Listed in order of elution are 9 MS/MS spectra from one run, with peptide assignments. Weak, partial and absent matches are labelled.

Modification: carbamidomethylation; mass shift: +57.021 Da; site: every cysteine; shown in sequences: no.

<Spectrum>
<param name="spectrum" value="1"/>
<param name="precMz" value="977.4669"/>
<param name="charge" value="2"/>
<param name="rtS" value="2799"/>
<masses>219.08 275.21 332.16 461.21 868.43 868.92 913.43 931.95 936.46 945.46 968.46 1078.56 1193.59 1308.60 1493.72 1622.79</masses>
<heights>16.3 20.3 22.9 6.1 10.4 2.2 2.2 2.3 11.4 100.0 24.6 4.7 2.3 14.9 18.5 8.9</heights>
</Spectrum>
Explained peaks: 219.08 (b2), 275.21 (y2), 332.16 (b3), 461.21 (b4), 868.43 (y16++), 945.46 (parent-CH4SO++), 968.46 (parent-H2O++), 1078.56 (y10), 1193.59 (y11), 1308.60 (y12), 1493.72 (y14), 1622.79 (y15)
Assignment: M[+15.9949]ALEGKDDNEMGTTAVKK
ID confidence: probable

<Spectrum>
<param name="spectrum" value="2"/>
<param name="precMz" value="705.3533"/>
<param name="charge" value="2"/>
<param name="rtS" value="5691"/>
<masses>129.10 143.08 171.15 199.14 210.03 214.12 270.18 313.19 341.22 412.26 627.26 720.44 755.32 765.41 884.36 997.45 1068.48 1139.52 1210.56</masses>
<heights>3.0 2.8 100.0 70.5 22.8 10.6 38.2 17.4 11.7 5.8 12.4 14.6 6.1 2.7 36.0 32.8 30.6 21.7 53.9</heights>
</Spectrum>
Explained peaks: 129.10 (y1-H2O), 143.08 (int AA), 171.15 (a2), 199.14 (b2), 214.12 (int AAA), 270.18 (b3), 313.19 (int VAAA), 341.22 (b4), 412.26 (b5), 627.26 (y5), 755.32 (y6), 765.41 (b8-NH3), 884.36 (y7), 997.45 (y8), 1068.48 (y9), 1139.52 (y10), 1210.56 (y11)
Assignment: VVAAAIEQSYDDK isolated at M+1
ID confidence: probable

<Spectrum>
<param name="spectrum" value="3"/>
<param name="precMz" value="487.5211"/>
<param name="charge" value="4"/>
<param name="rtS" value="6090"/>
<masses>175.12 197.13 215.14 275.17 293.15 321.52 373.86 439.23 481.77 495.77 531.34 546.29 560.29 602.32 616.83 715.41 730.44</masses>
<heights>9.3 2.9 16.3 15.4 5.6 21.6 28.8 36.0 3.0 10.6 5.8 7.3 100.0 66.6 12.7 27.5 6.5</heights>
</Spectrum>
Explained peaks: 175.12 (y1), 293.15 (b8+++), 373.86 (b10+++), 439.23 (b8++), 495.77 (b9++), 560.29 (b10++), 602.32 (y5), 616.83 (b11++), 715.41 (y6)
Assignment: RRNNAAHGIEIIGEQLR
ID confidence: probable

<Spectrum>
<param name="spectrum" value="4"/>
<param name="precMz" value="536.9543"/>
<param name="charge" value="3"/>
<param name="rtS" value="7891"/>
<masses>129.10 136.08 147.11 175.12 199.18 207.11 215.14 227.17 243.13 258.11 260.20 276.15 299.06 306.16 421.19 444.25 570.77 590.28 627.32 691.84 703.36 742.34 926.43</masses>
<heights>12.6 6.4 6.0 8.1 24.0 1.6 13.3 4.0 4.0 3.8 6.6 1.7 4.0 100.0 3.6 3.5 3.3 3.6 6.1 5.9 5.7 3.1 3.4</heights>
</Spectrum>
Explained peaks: 129.10 (y1-H2O), 147.11 (y1), 199.18 (a2), 227.17 (b2), 276.15 (y2), 444.25 (y4), 570.77 (y10++), 627.32 (y11++), 691.84 (y12++), 926.43 (y8)
Assignment: LLELTLTDHEPAEK
ID confidence: confident

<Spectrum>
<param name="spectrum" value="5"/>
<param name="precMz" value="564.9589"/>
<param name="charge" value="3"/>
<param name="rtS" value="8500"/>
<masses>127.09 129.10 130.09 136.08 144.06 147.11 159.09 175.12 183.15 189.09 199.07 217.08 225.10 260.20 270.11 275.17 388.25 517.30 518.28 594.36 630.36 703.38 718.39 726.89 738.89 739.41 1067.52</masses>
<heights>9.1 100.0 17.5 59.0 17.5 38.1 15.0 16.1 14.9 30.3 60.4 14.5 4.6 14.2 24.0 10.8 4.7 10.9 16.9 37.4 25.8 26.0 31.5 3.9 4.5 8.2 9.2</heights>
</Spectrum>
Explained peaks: 129.10 (y1-H2O), 130.09 (y1-NH3), 136.08 (Imm-Y), 147.11 (y1), 189.09 (a2), 199.07 (b2-H2O), 217.08 (b2), 260.20 (y2), 270.11 (b3-H2O), 518.28 (y4), 703.38 (y12++), 718.39 (y6), 738.89 (y13++), 1067.52 (y9)
Assignment: DTAPLKDAYSIEELK
ID confidence: confident

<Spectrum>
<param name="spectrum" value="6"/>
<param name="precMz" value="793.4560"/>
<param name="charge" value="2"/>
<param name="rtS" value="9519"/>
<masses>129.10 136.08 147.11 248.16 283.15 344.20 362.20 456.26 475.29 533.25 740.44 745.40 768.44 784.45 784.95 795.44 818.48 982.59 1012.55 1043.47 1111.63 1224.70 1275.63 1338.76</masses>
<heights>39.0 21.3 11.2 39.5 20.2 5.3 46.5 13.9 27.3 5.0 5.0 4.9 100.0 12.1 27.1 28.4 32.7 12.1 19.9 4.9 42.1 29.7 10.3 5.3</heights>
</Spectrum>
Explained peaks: 129.10 (y1-H2O), 147.11 (y1), 248.16 (y2), 344.20 (y3-H2O), 362.20 (y3), 456.26 (b4), 475.29 (y4), 740.44 (a8), 768.44 (b8), 784.45 (parent-H2O++), 784.95 (parent-NH3++), 818.48 (y7), 1012.55 (b10), 1111.63 (b11), 1224.70 (b12), 1338.76 (b13)
Assignment: ARLDAAGIPFVINTK
ID confidence: confident

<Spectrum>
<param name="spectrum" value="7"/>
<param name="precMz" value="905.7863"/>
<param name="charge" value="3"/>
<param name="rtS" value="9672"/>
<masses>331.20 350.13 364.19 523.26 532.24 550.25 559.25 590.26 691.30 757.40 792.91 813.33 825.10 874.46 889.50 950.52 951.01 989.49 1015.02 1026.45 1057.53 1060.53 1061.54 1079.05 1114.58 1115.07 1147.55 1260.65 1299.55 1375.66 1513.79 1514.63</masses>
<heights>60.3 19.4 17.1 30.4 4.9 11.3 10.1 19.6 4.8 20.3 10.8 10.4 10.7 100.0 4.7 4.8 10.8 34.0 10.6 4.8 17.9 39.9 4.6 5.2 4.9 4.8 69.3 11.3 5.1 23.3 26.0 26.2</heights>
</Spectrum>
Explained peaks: 559.25 (b6), 757.40 (y14++), 792.91 (y15++), 950.52 (y18++), 1015.02 (y19++), 1079.05 (y20++), 1114.58 (y21++), 1513.79 (y14)
Assignment: AGDPFAQETTLAPLSSQAAADEIRQK
ID confidence: possible

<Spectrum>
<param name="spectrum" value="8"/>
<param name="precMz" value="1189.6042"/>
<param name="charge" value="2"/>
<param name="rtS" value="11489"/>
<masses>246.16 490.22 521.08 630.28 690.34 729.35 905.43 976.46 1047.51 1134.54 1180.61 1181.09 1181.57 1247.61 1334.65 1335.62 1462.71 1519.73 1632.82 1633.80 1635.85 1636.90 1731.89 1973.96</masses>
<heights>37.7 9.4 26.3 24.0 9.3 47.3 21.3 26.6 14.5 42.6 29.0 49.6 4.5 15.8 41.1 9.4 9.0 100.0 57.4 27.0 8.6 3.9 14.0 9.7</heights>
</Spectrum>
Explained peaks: 246.16 (y2), 490.22 (y4), 630.28 (b6-NH3), 690.34 (y6), 729.35 (b7-NH3), 905.43 (y8), 976.46 (y9), 1047.51 (y10), 1134.54 (y11), 1180.61 (parent-H2O++), 1181.09 (parent-NH3++), 1247.61 (y12), 1334.65 (y13), 1462.71 (y14), 1519.73 (y15), 1632.82 (y16), 1731.89 (y17), 1973.96 (y20)
Assignment: QLYGGQVLGQSLSAASQTVEDAR
ID confidence: confident

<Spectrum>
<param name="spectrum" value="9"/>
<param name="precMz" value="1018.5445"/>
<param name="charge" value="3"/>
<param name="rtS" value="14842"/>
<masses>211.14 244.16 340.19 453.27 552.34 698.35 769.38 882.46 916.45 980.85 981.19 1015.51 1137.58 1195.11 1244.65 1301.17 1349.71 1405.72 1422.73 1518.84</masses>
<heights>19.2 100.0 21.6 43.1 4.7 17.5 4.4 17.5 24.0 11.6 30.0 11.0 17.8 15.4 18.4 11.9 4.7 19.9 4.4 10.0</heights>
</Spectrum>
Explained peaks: 211.14 (b2), 244.16 (y2), 340.19 (int PLE), 453.27 (b4), 552.34 (int PLELV), 698.35 (y7), 769.38 (y8), 882.46 (b16++), 916.45 (y9), 980.85 (y27+++), 981.19 (y27+++ M+1), 1015.51 (y10), 1137.58 (y21++), 1195.11 (y22++), 1244.65 (y23++), 1301.17 (y24++), 1405.72 (y13)
Assignment: IPLELVDVADQLKDVDFKVFAGPANDPK
ID confidence: probable

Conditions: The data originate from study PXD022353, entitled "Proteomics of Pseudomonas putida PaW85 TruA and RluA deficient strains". Taxonomy: Pseudomonas putida KT2440. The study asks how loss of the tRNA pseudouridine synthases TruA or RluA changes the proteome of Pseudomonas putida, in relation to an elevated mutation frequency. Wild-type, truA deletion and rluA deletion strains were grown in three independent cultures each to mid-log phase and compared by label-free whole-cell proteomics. Conditions of this sample: strain: PaW85 (KT2440 isogenic); material: whole cells; genotype: wild type; medium: M9 glucose + casamino acids; time: mid-log phase. Digestion was done with trypsin. Acquisition was done on LTQ Orbitrap XL.